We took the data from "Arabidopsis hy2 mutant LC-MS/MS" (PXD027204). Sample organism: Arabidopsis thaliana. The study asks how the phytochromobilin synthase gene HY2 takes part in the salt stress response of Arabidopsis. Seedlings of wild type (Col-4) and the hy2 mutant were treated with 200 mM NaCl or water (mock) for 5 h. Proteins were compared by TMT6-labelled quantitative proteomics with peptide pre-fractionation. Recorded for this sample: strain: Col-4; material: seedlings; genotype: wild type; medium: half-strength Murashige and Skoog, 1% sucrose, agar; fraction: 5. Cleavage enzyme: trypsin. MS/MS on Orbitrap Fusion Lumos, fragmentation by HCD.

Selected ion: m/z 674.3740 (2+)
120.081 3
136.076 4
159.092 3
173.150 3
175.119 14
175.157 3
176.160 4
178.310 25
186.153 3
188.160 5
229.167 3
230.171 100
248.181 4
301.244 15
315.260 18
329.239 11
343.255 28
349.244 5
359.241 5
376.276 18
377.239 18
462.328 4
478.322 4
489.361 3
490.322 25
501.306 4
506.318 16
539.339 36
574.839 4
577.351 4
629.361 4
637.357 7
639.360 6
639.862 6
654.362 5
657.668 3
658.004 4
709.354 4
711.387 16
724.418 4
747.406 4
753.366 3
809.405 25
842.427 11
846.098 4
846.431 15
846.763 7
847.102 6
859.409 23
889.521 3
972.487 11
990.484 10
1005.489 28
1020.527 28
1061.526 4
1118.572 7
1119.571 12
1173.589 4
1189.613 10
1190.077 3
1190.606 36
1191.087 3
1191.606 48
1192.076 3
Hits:
1. (+229.16)-IYMGDYK(+229.16), probability 99%
Formula: C57[13C]8H100N10[15N]2O16S
Precursor error: +1.8 ppm
Intensity explained: 42%
Observed mass: 1346.733 Da
Labelled peaks: 376.276 y1, 539.339 y2, 654.362 y3, 711.387 y4, 842.427 y5, 1005.489 y6, 343.255 b1, 506.318 b2, 637.357 b3, 809.405 b5, 315.260 a1, 478.322 a2, 136.076 imm(Y), 230.171 tag ion